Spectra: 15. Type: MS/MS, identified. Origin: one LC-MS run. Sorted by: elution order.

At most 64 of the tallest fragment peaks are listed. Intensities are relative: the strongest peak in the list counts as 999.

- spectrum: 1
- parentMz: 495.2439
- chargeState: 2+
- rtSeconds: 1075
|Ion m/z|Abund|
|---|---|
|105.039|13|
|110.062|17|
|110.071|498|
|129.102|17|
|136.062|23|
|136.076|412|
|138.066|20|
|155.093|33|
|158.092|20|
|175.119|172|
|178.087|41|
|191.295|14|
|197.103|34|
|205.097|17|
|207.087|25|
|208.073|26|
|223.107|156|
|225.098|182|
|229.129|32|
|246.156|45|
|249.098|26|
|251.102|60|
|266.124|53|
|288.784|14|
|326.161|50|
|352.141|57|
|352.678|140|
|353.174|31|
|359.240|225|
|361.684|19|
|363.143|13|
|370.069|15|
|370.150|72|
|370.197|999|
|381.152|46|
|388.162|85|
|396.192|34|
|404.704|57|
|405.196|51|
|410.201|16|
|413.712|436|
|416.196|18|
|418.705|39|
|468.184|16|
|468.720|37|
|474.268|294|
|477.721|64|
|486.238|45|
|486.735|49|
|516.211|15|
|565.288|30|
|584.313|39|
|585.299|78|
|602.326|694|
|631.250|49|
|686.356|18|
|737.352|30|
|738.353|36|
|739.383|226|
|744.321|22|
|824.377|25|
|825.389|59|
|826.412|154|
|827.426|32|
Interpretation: YSHQDIAR
Match confidence: almost certain, 99%
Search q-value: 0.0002 | Precursor neutral mass: 988.473 Da
Marked peaks:
ion	m/z
y6²⁺	370.20
y5	602.33
immonium H	110.07
y7²⁺	413.71
immonium Y	136.08
y4	474.27
y6	739.38
y3	359.24
SH internal	225.10
y1	175.12
a2	223.11
y7	826.41
b3	388.16
y5-NH3	585.30
b3-H2O	370.15
b2	251.10
y7-H2O²⁺	404.70
HQ internal	266.12
y7-NH3²⁺	405.20
b5	631.25
parent-NH3²⁺	486.74
HQD internal	381.15
parent-H2O²⁺	486.24
y2	246.16
y5-H2O	584.31
SH-CO internal	197.10
y2-NH3	229.13
SH-H2O internal	207.09
b6	744.32
y1-NH3	158.09
y6-NH3²⁺	361.68
SHQD internal	468.18

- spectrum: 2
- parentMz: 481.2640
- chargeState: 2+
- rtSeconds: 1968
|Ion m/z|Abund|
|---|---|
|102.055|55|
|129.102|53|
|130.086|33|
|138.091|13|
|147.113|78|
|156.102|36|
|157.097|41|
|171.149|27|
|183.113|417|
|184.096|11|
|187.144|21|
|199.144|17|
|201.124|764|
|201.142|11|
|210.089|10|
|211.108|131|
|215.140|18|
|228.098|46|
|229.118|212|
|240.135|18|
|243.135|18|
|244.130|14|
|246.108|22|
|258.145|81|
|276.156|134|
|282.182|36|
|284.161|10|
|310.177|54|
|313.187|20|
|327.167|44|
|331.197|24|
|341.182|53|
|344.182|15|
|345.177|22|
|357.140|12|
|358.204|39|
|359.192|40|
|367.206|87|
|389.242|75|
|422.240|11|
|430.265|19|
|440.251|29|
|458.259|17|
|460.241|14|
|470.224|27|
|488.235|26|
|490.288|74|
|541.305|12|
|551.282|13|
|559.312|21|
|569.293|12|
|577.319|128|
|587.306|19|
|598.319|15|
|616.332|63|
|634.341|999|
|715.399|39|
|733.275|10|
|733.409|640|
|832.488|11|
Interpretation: EVVGSTIEK
Match confidence: almost certain, 99%
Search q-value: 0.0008 | Precursor neutral mass: 960.513 Da
Marked peaks:
ion	m/z
y6	634.34
a2	201.12
y7	733.41
b2	229.12
y2	276.16
b2-H2O	211.11
y5	577.32
y7²⁺	367.21
y2-H2O	258.15
y1	147.11
y3	389.24
y4	490.29
y6-H2O	616.33
a1	102.06
b3-H2O	310.18
y1-H2O	129.10
GST-H2O internal	228.10
VG internal	157.10
GSTI internal	359.19
y7-H2O²⁺	358.20
y7-H2O	715.40
y1-NH3	130.09
VV-CO internal	171.15
GST internal	246.11
VGST internal	345.18
TI-CO internal	187.14
y5-H2O	559.31
TI internal	215.14
IE internal	243.14
VV internal	199.14
TIE internal	344.18
VGS internal	244.13

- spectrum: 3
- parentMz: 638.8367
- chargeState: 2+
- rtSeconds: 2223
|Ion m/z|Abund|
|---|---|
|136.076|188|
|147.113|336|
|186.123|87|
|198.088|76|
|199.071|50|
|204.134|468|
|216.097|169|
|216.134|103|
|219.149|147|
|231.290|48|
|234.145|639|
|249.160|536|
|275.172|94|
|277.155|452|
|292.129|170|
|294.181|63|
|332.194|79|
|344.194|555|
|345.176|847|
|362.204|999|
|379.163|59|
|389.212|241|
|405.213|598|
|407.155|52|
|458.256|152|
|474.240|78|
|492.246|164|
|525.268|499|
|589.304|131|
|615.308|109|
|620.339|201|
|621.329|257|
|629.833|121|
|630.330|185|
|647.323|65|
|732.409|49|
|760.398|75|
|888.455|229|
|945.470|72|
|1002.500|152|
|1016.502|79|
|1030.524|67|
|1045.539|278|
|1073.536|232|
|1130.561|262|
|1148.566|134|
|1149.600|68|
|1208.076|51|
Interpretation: VFDRELQGGAGK
Match confidence: almost certain, 99%
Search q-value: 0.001 | Precursor neutral mass: 1275.659 Da
Marked peaks:
ion	m/z
y2	204.13
y1	147.11
a10	1045.54
b11	1130.56
y5	389.21
b10	1073.54
b7	888.46
parent-NH3²⁺	630.33
y9²⁺	458.26
b9	1002.50
a2	219.15
y11²⁺	589.30
parent-H2O²⁺	629.83
y3	275.17
y2-H2O	186.12
y4	332.19
b6	760.40
b8	945.47
y10	1030.52
b5	647.32

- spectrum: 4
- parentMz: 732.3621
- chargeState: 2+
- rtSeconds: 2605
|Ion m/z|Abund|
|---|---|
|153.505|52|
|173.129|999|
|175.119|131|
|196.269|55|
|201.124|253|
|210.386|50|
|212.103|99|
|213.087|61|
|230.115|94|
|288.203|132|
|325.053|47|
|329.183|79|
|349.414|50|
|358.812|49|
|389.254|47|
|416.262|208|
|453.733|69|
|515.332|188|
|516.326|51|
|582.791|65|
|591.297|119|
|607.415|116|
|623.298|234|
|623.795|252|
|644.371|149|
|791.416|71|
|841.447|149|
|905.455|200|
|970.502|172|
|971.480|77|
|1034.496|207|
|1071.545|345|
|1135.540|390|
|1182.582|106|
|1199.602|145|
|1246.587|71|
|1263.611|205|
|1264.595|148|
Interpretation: TVQTENM(ox)EVQLR
Match confidence: almost certain, 99%
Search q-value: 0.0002 | Precursor neutral mass: 1462.710 Da
Marked peaks:
ion	m/z
a2	173.13
y9	1135.54
y9-CH4SO	1071.55
b2	201.12
y10-NH3²⁺	623.80
y10-H2O²⁺	623.30
y3	416.26
y8	1034.50
y10	1263.61
y7	905.46
y4	515.33
y8-CH4SO	970.50
y5	644.37
y10-CH4SO	1199.60
y2	288.20
y1	175.12
QT-H2O internal	212.10
QT internal	230.12
b3	329.18
y10-NH3	1246.59
y6	791.42

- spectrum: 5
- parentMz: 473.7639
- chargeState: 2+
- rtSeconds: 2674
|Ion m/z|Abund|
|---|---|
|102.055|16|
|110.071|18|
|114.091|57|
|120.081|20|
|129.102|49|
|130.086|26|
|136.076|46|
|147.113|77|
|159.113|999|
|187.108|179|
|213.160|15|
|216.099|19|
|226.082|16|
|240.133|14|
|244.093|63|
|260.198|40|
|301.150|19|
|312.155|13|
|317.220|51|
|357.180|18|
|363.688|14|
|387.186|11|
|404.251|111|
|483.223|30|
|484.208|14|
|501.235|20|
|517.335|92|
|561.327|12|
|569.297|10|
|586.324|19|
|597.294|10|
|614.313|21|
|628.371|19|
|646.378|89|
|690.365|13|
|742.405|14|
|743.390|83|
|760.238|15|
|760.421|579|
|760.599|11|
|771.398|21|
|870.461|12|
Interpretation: SVNELSGIK
Match confidence: almost certain, 99%
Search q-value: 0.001 | Precursor neutral mass: 945.513 Da
Marked peaks:
ion	m/z
a2	159.11
y7	760.42
b2	187.11
y4	404.25
y5	517.34
y6	646.38
y7-NH3	743.39
y1	147.11
NE internal	244.09
y3	317.22
y1-H2O	129.10
y2	260.20
y1-NH3	130.09
y6-H2O	628.37
b3	301.15
NE-CO internal	216.10
NEL internal	357.18
immonium E	102.06
NE-H2O internal	226.08
y7-H2O	742.41
ELSG internal	387.19

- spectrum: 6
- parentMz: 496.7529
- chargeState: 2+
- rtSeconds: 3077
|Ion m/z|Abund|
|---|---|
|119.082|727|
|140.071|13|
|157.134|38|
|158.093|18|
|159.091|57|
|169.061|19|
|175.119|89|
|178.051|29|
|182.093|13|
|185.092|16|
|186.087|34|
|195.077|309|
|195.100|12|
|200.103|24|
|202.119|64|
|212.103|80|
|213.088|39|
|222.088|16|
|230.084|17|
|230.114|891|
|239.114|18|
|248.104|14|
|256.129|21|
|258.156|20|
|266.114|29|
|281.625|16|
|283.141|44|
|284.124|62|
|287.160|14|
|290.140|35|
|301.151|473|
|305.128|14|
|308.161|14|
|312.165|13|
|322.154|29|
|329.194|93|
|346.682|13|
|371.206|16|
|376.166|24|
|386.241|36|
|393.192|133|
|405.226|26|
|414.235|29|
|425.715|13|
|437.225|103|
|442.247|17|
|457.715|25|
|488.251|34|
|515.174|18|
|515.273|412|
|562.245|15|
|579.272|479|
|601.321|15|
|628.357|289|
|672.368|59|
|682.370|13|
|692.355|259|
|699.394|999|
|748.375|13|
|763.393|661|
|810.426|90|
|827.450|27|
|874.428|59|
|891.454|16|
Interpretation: TQAIWAM(ox)R
Match confidence: almost certain, 99%
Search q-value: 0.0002 | Precursor neutral mass: 991.491 Da
Marked peaks:
ion	m/z
y6-CH4SO	699.39
b2	230.11
y6	763.39
y4	579.27
b3	301.15
y4-CH4SO	515.27
y5-CH4SO	628.36
y5	692.36
y3	393.19
y3-CH4SO	329.19
y1	175.12
b2-H2O	212.10
a2	202.12
b3-NH3	284.12
y7-NH3	874.43
immonium W	159.09
b3-H2O	283.14
b2-NH3	213.09
a4	386.24
y4²⁺	290.14
y2	322.15
b4	414.24
y7-CH4SO	827.45
QA internal	200.10
y3-NH3	376.17
y2-CH4SO	258.16
y1-NH3	158.09
AIWA internal	442.25
y7	891.45
y4-NH3²⁺	281.63
AIW internal	371.21
y4-NH3	562.25
y2-NH3	305.13
y5²⁺	346.68

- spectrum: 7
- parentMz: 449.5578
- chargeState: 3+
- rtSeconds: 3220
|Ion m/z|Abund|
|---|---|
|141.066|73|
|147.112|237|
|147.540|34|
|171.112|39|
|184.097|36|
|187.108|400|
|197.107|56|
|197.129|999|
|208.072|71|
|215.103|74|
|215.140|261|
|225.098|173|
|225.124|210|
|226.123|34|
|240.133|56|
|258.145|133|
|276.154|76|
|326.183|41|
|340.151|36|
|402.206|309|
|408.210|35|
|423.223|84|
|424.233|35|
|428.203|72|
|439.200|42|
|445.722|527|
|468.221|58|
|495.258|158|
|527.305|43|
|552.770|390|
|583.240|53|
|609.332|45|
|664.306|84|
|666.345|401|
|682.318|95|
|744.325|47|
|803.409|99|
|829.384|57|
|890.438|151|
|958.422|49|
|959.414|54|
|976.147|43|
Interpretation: ELDVSHGSVFEK
Match confidence: almost certain, 99%
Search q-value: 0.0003 | Precursor neutral mass: 1345.652 Da
Marked peaks:
ion	m/z
y8²⁺	445.72
y6	666.35
VS internal	187.11
y10²⁺	552.77
y7²⁺	402.21
a2	215.14
y1	147.11
b2-H2O	225.12
SH internal	225.10
y9²⁺	495.26
y8	890.44
y2-H2O	258.15
y7	803.41
y3	423.22
y2	276.15
DV internal	215.10
y5	609.33
b3-H2O	340.15

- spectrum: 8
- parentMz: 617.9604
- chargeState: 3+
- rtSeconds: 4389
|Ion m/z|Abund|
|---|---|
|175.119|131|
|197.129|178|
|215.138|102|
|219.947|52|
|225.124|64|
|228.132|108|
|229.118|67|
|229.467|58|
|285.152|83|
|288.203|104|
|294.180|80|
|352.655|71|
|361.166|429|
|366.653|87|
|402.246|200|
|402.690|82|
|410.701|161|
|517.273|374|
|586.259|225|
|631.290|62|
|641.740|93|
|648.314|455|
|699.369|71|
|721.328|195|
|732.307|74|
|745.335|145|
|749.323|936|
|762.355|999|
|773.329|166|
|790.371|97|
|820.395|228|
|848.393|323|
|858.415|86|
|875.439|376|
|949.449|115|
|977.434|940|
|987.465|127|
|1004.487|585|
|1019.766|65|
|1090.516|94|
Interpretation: ADRDQYVEINMDNLR
Match confidence: almost certain, 99%
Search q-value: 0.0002 | Precursor neutral mass: 1850.859 Da
Marked peaks:
ion	m/z
y6	762.36
b8	977.43
b6	749.32
y8	1004.49
y5	648.31
y7	875.44
y4	517.27
b7	848.39
a7	820.40
b5	586.26
y3	402.25
a6	721.33
y6-NH3	745.34
y1	175.12
y8-NH3	987.47
IN internal	228.13
y2	288.20
b9	1090.52
b6-NH3²⁺	366.65
y7-NH3	858.42
VE internal	229.12
y5-NH3	631.29

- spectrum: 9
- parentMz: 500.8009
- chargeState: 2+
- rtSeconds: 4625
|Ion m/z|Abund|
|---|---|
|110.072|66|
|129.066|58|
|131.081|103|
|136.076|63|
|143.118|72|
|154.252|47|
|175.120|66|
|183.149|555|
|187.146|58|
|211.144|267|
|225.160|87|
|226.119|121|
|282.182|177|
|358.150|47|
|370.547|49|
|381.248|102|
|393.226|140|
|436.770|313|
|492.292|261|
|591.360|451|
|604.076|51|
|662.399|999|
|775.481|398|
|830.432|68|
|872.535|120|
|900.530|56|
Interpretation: GAPLAVVAFR
Match confidence: almost certain, 99%
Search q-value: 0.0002 | Precursor neutral mass: 999.587 Da
Marked peaks:
ion	m/z
y6	662.40
PL-CO internal	183.15
y5	591.36
y7	775.48
y8²⁺	436.77
PL internal	211.14
y4	492.29
APL internal	282.18
y3	393.23
b3	226.12
y8	872.54
PLAV internal	381.25
y1	175.12
b2	129.07

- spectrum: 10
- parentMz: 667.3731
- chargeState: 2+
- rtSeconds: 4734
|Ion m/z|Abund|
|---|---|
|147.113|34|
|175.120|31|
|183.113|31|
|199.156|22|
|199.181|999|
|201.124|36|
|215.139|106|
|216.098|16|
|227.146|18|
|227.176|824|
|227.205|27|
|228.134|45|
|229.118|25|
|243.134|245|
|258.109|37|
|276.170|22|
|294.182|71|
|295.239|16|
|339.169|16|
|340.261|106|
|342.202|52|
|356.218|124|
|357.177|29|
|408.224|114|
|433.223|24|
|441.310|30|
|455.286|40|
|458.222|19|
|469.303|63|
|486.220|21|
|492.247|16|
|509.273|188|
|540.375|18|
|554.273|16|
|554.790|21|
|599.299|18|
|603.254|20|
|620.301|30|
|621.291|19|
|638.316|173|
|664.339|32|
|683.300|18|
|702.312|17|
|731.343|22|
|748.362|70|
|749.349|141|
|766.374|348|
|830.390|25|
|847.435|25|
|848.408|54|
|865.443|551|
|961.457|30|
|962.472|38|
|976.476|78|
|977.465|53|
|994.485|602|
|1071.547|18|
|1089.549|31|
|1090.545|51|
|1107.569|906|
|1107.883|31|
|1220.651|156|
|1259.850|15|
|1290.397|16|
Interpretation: ILLEVQETNFK
Match confidence: almost certain, 99%
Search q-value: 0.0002 | Precursor neutral mass: 1332.732 Da
Marked peaks:
ion	m/z
a2	199.18
y9	1107.57
b2	227.18
y8	994.49
y7	865.44
y6	766.37
LE internal	243.13
y4	509.27
y5	638.32
y10	1220.65
y6-NH3	749.35
LLE internal	356.22
y3	408.22
LE-CO internal	215.14
b3	340.26
y8-H2O	976.48
y2	294.18
y6-H2O	748.36
b4	469.30
y8-NH3	977.47
LEV internal	342.20
y9-NH3	1090.55
VQ internal	228.13
LLEV internal	455.29
QE internal	258.11
EV-CO internal	201.12
y1	147.11
y9-H2O	1089.55
a4	441.31
y5-H2O	620.30
EVQ internal	357.18
EV internal	229.12
y7-H2O	847.44
y7²⁺	433.22
y2-H2O	276.17
EVQE internal	486.22
VQET internal	458.22
y5-NH3	621.29
EVQ-H2O internal	339.17
TN internal	216.10
y4-NH3	492.25

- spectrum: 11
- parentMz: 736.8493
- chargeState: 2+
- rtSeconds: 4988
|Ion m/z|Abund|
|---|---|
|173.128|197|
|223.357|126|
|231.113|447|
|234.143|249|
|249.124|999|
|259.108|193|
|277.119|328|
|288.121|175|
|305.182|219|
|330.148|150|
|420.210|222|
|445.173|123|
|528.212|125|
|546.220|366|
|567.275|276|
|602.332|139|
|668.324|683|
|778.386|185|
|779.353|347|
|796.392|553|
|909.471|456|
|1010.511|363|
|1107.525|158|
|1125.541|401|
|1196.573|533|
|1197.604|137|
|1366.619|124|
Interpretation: EFADTLQTFDASK
Match confidence: almost certain, 99%
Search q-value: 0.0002 | Precursor neutral mass: 1471.684 Da
Marked peaks:
ion	m/z
a2	249.12
y6	668.32
y7	796.39
y11	1196.57
y8	909.47
y10	1125.54
b5-H2O	546.22
y9	1010.51
y7-NH3	779.35
b2	277.12
y5	567.28
y2	234.14
y4	420.21
y3	305.18
b2-H2O	259.11
y7-H2O	778.39
ADT internal	288.12
y10-H2O	1107.53
b3-H2O	330.15
b4-H2O	445.17

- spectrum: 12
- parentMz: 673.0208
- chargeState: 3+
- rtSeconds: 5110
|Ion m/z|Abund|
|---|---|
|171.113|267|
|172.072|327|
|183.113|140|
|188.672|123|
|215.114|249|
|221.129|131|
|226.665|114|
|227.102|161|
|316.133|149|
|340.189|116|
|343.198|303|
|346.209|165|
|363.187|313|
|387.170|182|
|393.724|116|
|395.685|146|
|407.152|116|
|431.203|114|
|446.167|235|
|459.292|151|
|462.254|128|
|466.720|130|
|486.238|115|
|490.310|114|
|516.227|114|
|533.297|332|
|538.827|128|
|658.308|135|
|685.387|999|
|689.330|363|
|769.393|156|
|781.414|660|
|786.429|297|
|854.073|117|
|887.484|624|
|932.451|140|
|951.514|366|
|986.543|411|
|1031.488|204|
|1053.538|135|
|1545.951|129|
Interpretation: GIGNGFPM(ox)AAVVTTPEIAQK
Match confidence: highly likely, 90%
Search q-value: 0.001 | Precursor neutral mass: 2016.041 Da
Marked peaks:
ion	m/z
y6	685.39
y8	887.48
y9	986.54
y6²⁺	343.20
y7	786.43
b2	171.11
b11	1031.49
PM(ox)AA internal	387.17
y3	346.21
y4	459.29
PM(ox)A internal	316.13
PEI internal	340.19
y7²⁺	393.72
PM(ox)AAV internal	486.24

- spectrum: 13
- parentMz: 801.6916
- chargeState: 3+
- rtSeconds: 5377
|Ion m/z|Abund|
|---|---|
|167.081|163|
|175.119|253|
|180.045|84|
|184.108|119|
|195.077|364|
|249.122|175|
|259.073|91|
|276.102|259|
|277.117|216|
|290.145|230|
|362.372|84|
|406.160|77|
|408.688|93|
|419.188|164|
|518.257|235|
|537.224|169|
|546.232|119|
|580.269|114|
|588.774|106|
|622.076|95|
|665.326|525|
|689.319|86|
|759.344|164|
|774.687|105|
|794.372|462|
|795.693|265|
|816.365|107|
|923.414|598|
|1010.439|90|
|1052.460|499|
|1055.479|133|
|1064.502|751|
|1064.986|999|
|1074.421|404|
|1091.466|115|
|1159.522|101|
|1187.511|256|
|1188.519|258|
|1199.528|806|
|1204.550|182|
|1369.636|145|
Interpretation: QM(ox)PFRQDDGIFEEEFVEDR
Match confidence: almost certain, 99%
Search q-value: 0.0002 | Precursor neutral mass: 2402.053 Da
Marked peaks:
ion	m/z
y9	1199.53
y17²⁺	1064.50
y7	923.41
y5	665.33
y8	1052.46
y6	794.37
b9-NH3	1074.42
parent-H2O³⁺	795.69
b2	276.10
b10-NH3 iso1	1188.52
b10-NH3	1187.51
y1	175.12
y4	518.26
y2	290.15
FE internal	277.12
b10	1204.55
FE-CO internal	249.12
b9-H2O²⁺	537.22
PFRQDD internal	759.34
y3	419.19
y11	1369.64
y17-H2O²⁺	1055.48
b9²⁺	546.23
b9	1091.47
b2-NH3	259.07
FEE internal	406.16

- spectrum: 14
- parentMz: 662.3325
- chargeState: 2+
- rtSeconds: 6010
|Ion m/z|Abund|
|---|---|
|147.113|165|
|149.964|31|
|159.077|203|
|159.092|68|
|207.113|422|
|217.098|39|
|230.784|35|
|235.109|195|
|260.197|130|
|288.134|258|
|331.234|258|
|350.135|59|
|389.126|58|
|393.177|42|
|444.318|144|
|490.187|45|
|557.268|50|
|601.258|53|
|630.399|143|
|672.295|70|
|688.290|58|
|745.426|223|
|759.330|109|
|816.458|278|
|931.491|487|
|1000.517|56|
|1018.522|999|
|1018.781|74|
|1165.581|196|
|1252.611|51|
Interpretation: ASFSDADWLALK
Match confidence: almost certain, 99%
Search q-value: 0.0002 | Precursor neutral mass: 1322.650 Da
Marked peaks:
ion	m/z
y9	1018.52
y8	931.49
SF-CO internal	207.11
y7	816.46
b3-H2O	288.13
y3	331.23
y6	745.43
b2	159.08
y10	1165.58
SF internal	235.11
y1	147.11
y4	444.32
y5	630.40
y2	260.20
immonium W	159.09
FSD internal	350.14
y9-H2O	1000.52
y11	1252.61
b4	393.18
SF-H2O internal	217.10

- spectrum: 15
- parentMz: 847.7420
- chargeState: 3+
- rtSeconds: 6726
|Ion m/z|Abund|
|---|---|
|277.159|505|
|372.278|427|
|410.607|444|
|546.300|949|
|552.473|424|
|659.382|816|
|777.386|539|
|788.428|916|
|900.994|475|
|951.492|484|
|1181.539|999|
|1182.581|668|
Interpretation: LYTEGNVLLDNQDDYELQAATR
Match confidence: highly likely, 90%
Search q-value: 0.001 | Precursor neutral mass: 2540.204 Da
Marked peaks:
ion	m/z
y10	1181.54
y5	546.30
y7	788.43
y6	659.38
b7	777.39
b2	277.16
y8	951.49

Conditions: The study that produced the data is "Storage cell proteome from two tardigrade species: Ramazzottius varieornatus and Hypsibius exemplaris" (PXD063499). Species in the dataset: Ramazzottius varieornatus and Hypsibius exemplaris. Sample conditions: material: storage cells; treatment: starved 48 h. Proteolytic enzyme: trypsin. Fragmentation: HCD; instrument: Orbitrap Exploris 480.